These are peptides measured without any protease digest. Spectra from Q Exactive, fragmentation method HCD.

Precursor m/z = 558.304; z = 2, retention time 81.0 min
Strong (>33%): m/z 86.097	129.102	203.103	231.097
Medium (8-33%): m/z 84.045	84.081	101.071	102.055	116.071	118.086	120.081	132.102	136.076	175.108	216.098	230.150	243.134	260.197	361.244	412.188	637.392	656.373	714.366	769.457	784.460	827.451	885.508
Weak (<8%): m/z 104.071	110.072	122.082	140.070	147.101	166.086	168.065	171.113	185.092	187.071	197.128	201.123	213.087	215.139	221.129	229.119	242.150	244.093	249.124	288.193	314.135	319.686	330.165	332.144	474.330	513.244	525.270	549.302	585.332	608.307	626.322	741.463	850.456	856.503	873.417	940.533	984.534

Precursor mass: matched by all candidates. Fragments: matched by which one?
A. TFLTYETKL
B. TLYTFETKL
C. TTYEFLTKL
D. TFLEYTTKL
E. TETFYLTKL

The answer is E. How many b and y ions match? 5 for A, 5 for B, 5 for C, 4 for D and 9 for E.

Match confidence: secure
Ion assignments: 132.102 (y1 +L), 260.197 (y2 +K), 361.244 (y3 +T), 474.330 (y4 +L), 637.392 (y5 +Y), 784.460 (y6 +F), 885.508 (y7 +T), 231.097 (b2 +TE), 332.144 (b3 +T), 213.087 (b2-H2O), 314.135 (b3-H2O), 203.103 (a2), 549.302 (p-H2O^2), 197.128 (internal LT-H2O), 215.139 (internal LT), 221.129 (internal TF-CO), 230.150 (internal TK), 249.124 (internal TF), 412.188 (internal TFY), 525.270 (internal TFYL), 84.045 (E-H2O immonium), 84.081 (K-NH3 immonium), 86.097 (L/I immonium), 102.055 (E immonium), 120.081 (F immonium), 136.076 (Y immonium)